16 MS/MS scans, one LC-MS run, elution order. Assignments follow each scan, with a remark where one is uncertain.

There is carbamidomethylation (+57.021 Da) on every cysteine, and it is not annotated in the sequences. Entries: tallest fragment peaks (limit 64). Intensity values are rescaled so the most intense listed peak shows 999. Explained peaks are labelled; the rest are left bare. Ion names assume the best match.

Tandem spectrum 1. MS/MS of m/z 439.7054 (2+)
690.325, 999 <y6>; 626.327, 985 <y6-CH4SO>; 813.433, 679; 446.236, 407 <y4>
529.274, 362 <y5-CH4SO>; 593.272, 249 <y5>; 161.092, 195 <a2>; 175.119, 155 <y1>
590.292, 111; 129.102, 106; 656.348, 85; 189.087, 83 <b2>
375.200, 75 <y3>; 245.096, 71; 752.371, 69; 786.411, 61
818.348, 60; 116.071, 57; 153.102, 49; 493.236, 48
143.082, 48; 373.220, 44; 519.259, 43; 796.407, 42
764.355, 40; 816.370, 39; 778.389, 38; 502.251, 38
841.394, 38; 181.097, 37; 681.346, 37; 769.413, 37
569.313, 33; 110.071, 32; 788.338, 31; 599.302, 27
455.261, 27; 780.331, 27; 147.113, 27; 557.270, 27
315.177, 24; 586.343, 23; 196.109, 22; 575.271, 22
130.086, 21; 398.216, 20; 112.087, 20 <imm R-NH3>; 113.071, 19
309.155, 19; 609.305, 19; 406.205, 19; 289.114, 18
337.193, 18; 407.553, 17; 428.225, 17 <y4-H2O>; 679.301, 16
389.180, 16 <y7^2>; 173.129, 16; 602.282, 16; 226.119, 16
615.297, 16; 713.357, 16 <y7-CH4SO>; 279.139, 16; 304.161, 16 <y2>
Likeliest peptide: TSPM(ox)AAER, 99%

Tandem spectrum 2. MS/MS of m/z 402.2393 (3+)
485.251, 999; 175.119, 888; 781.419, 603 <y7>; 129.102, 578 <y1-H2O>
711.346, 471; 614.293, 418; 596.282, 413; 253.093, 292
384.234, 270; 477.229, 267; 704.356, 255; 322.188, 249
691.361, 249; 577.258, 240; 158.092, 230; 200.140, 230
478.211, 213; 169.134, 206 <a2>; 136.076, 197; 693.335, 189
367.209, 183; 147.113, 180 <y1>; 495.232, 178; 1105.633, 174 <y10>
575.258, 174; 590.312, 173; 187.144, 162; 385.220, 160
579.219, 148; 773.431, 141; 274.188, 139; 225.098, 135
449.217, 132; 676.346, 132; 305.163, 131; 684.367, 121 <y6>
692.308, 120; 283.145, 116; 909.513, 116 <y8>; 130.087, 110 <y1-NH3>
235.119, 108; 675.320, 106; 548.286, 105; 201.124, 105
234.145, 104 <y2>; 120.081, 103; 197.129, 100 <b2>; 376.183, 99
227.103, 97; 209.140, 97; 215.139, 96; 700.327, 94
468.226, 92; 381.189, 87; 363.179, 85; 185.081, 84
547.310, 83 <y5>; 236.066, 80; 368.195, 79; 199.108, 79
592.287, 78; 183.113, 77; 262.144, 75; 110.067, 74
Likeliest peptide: VPVKPHVDVSK, 90%

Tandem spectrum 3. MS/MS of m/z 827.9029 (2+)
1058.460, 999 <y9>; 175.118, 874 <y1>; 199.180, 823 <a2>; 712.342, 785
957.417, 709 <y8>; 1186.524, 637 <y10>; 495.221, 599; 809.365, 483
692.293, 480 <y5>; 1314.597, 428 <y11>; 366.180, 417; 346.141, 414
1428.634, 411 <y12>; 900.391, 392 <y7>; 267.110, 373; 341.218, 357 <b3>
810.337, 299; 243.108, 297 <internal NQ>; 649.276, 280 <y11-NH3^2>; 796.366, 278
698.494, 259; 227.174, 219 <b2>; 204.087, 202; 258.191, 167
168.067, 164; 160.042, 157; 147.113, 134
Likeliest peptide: LINQQTGAHCELDR, 99%

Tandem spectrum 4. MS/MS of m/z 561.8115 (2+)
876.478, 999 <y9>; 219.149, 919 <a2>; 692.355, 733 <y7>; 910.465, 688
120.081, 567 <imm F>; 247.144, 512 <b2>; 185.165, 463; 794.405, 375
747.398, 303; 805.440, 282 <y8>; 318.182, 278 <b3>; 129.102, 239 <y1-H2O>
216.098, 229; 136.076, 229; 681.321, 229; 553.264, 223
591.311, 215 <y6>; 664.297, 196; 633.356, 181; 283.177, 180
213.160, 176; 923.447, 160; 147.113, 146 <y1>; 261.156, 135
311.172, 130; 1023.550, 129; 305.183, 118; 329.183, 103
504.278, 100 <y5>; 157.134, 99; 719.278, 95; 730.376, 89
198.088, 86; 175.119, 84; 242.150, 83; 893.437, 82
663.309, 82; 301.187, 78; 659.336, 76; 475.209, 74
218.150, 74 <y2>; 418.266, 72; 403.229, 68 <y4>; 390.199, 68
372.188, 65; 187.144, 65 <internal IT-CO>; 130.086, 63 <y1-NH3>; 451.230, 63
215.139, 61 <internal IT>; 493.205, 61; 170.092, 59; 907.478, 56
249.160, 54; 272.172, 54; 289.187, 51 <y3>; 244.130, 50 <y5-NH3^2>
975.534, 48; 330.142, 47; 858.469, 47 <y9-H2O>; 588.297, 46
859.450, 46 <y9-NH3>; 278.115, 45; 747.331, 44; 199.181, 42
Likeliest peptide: FVAITSTNAAK, 99%
Probably mixed in: GGTLIQYENK, charge 2, m/z 561.79; its peaks: 216.098 b3, 261.156 y2, 329.183 b4, 390.199 y3, 553.264 y4, 681.321 y5, 794.405 y6

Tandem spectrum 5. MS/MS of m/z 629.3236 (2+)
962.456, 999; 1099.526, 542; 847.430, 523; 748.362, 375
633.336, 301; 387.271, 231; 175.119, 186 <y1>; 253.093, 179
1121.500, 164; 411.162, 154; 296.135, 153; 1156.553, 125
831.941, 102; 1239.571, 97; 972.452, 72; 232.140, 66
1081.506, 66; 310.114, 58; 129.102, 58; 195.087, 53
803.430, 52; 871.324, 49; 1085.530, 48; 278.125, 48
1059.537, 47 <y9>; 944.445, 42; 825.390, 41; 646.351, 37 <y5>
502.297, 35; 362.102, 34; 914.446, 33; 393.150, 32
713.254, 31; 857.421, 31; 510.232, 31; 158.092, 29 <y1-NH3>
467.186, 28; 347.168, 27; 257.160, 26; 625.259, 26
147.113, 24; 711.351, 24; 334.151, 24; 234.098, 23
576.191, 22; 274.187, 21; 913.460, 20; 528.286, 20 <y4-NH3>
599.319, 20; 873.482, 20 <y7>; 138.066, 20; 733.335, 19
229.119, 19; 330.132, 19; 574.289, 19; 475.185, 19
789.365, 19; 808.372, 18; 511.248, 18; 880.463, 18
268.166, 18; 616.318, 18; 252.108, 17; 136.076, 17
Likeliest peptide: TPGENLTLEQR, 65%

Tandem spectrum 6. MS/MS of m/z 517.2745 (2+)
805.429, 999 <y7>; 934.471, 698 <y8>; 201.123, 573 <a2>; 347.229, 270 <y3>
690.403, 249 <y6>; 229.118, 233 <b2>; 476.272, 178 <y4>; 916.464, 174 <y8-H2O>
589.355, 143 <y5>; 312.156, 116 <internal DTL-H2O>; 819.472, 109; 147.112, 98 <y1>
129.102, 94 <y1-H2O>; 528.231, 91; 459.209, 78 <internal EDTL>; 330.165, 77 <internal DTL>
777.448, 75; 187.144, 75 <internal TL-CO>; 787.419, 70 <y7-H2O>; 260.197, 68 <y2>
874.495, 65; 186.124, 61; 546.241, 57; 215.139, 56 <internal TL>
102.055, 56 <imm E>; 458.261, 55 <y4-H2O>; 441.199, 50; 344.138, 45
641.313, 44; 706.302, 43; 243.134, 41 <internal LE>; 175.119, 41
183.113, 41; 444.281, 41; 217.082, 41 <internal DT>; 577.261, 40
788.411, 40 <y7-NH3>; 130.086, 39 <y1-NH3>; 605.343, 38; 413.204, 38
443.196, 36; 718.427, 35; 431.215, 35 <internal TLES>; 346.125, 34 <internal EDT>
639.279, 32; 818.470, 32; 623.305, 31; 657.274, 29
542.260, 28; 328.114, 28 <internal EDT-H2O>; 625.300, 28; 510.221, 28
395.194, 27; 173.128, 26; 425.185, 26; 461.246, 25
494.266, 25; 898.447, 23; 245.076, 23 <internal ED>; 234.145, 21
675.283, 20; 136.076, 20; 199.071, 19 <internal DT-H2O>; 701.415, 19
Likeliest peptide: VEDTLESLK, 99%

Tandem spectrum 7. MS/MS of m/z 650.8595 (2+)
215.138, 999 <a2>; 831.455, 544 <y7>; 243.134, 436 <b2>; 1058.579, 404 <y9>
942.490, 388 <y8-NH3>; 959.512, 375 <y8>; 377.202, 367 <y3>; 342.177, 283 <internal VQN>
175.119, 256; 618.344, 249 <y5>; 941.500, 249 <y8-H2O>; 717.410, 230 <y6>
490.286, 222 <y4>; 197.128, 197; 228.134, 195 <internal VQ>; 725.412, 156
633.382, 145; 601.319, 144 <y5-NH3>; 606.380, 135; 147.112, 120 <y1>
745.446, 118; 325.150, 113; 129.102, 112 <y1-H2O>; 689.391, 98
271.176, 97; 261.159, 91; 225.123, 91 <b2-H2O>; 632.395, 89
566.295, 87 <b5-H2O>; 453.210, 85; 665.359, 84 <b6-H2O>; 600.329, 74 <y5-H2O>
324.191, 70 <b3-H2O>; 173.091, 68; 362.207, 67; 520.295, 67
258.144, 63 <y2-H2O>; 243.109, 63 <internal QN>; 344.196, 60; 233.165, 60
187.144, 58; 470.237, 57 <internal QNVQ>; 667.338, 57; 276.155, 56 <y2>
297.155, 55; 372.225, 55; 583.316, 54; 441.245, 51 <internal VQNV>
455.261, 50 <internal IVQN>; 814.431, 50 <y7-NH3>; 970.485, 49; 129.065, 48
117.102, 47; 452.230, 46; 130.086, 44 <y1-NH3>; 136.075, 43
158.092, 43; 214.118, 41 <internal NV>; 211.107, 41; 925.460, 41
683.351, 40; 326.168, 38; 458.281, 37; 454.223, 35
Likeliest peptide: EIVQNVQITEK, 99%

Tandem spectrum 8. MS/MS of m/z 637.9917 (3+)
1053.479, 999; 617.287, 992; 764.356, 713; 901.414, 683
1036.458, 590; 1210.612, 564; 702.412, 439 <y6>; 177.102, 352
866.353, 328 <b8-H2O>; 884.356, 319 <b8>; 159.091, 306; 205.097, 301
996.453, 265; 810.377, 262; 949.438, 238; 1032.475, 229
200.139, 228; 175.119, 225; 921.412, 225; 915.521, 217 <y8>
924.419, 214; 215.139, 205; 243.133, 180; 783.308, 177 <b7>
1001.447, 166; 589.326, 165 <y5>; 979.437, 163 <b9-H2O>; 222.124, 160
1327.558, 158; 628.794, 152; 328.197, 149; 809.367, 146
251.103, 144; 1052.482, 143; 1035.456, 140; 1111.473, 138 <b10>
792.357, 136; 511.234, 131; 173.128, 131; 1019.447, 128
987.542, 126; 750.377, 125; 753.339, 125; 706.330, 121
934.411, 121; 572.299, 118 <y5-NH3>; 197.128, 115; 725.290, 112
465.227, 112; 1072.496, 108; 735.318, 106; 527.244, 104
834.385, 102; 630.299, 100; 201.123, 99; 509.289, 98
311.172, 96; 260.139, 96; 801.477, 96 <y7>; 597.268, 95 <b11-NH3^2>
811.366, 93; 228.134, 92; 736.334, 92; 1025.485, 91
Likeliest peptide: MAANHEETINVLQNSLK, 90%

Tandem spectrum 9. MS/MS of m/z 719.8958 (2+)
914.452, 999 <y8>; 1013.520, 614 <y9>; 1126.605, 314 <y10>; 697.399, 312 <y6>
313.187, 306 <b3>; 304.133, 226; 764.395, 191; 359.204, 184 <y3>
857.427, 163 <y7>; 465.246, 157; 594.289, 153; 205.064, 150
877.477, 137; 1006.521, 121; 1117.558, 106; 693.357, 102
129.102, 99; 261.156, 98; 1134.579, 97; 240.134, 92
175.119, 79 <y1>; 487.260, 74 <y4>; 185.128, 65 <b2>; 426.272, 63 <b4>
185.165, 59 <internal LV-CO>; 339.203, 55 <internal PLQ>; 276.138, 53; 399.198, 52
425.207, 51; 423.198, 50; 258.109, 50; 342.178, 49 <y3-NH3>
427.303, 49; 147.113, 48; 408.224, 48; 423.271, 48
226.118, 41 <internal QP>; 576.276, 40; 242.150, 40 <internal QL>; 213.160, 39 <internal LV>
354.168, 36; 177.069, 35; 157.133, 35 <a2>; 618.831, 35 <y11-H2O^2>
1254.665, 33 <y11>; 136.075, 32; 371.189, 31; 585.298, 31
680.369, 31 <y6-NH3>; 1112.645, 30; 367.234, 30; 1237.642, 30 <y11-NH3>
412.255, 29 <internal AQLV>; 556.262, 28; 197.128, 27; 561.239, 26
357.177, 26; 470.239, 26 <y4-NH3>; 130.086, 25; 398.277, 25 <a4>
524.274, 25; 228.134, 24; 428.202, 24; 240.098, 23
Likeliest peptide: LAQLVGCPLQPSR, 99%
Probably mixed in: M(ox)GVQEIAVEGFNK, charge 2, m/z 719.36; its peaks: 147.113 y1, 205.064 b2, 261.156 y2, 304.133 b3, 408.224 y3, 465.246 y4, 594.289 y5, 693.357 y6, 764.395 y7, 877.477 y8, 1006.521 y9, 1134.579 y10

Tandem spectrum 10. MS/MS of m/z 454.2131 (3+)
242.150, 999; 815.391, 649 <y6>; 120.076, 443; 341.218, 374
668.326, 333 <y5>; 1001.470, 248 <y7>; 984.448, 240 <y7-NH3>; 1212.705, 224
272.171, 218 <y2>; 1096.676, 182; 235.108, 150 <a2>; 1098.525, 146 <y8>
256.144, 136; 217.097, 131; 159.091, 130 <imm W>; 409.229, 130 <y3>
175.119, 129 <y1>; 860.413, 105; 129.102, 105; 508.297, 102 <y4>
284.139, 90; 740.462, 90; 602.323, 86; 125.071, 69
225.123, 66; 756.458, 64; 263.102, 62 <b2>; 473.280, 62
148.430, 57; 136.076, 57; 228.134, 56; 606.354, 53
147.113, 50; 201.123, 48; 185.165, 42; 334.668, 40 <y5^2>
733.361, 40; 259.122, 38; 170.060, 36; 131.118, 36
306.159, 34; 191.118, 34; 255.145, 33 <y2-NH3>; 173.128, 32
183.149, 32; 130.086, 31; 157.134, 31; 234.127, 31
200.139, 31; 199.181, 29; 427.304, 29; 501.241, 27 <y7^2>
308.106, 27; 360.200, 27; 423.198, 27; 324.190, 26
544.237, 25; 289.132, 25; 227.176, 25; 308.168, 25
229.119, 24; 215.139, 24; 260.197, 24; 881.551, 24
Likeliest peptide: FDPWFCVHPR, 99%

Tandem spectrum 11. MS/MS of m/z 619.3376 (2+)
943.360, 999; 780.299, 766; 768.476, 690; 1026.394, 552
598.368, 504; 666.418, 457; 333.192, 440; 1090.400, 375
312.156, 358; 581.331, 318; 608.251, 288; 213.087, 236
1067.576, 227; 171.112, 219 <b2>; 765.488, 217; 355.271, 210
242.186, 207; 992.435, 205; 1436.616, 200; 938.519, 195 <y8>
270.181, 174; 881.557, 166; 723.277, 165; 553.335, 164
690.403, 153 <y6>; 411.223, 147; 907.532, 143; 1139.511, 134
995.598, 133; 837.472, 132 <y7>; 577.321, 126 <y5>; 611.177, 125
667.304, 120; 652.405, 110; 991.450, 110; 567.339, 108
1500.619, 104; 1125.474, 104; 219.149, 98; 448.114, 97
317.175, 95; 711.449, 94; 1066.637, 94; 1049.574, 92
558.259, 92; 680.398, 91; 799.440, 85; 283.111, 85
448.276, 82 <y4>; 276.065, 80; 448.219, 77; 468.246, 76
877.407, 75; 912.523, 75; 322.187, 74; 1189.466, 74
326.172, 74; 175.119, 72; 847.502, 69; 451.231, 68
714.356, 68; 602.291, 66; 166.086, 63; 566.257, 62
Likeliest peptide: AVETFLETISK, 90%
Probably mixed in: IKIPDVVM(ox)YGDCDWK, charge 3, m/z 618.96; its peaks: 242.186 b2, 333.192 y2, 355.271 b3, 448.219 y3, 608.251 y4, 666.418 b6, 723.277 y5, 765.488 b7, 780.299 y6, 912.523 b8, 943.360 y7, 1090.400 y8, 1189.466 y9, 1500.619 y12

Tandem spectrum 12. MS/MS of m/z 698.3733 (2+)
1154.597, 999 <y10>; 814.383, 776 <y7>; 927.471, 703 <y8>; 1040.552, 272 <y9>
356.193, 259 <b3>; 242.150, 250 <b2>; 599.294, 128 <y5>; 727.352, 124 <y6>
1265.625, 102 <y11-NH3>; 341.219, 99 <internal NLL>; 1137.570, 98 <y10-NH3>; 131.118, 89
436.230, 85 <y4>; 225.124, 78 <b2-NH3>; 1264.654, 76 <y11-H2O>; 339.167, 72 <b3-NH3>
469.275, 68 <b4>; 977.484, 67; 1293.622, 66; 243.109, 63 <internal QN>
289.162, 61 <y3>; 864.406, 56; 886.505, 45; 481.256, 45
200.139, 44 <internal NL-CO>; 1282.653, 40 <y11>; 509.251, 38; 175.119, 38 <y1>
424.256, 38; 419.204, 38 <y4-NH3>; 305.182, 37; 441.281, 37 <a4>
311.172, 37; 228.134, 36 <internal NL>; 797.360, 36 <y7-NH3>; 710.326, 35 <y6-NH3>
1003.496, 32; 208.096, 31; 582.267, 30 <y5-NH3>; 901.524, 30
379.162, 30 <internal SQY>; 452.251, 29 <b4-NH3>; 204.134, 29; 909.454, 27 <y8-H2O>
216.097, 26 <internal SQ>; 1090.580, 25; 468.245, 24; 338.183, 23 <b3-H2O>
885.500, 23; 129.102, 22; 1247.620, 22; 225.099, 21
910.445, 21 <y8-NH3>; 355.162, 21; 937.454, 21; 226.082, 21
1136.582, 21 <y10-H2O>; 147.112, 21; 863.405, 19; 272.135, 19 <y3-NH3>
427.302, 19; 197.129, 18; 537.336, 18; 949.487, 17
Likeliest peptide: IQNLLSQYFGGR, 99%

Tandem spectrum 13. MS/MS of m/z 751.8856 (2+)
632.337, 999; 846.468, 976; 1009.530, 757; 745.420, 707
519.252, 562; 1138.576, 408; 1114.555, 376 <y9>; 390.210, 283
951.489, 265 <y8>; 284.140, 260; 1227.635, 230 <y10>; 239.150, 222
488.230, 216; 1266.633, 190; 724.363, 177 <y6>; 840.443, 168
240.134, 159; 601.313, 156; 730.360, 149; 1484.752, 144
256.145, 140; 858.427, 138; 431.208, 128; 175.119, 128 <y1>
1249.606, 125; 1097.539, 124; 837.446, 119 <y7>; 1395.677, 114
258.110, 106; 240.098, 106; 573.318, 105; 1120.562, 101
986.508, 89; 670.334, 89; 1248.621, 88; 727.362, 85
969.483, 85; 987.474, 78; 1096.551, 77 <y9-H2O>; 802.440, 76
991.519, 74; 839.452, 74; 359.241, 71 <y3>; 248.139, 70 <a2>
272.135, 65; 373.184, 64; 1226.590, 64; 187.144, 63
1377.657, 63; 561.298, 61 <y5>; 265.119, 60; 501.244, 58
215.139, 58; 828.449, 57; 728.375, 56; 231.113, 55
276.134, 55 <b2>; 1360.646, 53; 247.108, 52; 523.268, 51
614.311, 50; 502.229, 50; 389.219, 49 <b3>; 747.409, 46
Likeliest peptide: QFLYNLYSDALR, 99%
Probably mixed in: QKPWFGIEQEYTLLETNR, charge 3, m/z 751.38; its peaks: 390.210 y3, 519.252 y4, 632.337 y5, 745.420 y6, 846.468 y7, 986.508 b8, 1009.530 y8, 1138.576 y9, 1266.633 y10, 1395.677 y11

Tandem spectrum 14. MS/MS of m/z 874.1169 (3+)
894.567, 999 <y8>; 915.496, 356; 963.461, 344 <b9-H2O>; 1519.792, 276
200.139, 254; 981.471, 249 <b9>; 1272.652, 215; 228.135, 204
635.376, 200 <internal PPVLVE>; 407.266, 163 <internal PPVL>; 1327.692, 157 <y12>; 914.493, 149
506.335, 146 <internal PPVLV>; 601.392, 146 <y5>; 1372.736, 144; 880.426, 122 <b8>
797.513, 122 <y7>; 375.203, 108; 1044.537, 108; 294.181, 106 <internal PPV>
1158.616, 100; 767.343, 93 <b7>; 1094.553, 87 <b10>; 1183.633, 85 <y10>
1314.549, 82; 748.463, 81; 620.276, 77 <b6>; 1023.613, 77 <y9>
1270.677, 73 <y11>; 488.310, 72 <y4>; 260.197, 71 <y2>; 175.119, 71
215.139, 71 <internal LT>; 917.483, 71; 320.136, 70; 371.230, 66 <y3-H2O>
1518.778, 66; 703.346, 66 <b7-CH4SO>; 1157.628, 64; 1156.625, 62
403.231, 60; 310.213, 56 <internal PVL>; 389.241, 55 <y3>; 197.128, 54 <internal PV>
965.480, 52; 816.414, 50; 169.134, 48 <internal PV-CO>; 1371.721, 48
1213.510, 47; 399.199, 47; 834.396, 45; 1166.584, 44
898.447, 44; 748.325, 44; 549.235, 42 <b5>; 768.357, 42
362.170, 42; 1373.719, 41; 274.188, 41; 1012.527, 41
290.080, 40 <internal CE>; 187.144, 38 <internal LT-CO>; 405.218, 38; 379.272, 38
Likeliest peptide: SKGM(ox)EAFLTIAQGSCEPPVLVELK, 99%

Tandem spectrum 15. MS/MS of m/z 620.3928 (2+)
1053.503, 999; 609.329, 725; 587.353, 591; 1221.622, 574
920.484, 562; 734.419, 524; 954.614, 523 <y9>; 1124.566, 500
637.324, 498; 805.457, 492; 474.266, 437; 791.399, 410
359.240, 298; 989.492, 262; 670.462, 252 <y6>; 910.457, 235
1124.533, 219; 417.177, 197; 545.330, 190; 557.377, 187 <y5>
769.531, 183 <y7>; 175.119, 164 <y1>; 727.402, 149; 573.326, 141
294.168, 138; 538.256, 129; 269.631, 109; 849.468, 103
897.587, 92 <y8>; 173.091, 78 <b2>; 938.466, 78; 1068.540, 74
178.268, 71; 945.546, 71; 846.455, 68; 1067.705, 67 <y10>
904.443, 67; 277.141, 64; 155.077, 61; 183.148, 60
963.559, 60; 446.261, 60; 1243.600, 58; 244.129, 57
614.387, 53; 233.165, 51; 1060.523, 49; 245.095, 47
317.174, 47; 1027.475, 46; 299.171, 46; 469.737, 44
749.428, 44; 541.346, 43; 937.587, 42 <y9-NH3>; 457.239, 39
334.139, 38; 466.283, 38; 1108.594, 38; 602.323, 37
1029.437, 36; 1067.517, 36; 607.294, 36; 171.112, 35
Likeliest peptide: TAIGQVIGVLIR, 90%
Probably mixed in: HRPM(ox)VPGFDAFIDALR, charge 3, m/z 619.99; its peaks: 294.168 b2, 359.240 y3, 474.266 y4, 538.256 b4, 587.353 y5, 637.324 b5, 734.419 y6, 791.399 b7, 805.457 y7, 920.484 y8, 938.466 b8, 1124.533 b10, 1221.622 y11

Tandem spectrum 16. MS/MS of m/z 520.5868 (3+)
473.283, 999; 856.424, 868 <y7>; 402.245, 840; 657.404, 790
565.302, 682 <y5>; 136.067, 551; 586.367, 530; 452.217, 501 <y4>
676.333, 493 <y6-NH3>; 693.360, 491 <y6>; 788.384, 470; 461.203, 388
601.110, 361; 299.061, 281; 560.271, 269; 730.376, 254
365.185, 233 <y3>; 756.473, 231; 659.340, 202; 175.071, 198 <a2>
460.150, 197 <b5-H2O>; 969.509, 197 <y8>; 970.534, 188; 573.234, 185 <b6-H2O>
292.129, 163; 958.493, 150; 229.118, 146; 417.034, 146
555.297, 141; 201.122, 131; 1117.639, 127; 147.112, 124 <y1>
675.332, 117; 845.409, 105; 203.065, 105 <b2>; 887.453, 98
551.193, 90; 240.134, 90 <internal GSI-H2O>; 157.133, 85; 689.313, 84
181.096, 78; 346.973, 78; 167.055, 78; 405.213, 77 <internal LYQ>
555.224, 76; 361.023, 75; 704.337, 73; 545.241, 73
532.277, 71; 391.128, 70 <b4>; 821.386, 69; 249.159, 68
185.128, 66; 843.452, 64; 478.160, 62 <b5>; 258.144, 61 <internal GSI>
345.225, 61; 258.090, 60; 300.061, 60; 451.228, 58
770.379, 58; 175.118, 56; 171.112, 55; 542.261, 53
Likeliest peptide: DSMGSILYQLSSMK, 99%

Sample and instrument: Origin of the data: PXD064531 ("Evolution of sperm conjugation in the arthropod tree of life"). The study traces how sperm conjugation evolved across arthropods and uses comparative proteomics of spermatostyles (sperm conjugate structures) from true bugs to test for molecular convergence with beetles. Spermatostyles pooled from several males were prepared in two replicate samples per species, each split into four gel slices. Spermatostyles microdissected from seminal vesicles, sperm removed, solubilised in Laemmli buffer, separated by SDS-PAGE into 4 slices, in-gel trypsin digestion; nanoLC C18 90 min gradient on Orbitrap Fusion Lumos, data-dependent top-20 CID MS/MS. Sample conditions: organism: Cuerna striata; material: spermatostyles (pooled from several males); extract: SDS-PAGE gel slice, in-gel tryptic digest; fraction: gel slice 2. The digesting enzyme was trypsin. Acquisition was done on Orbitrap Fusion Lumos.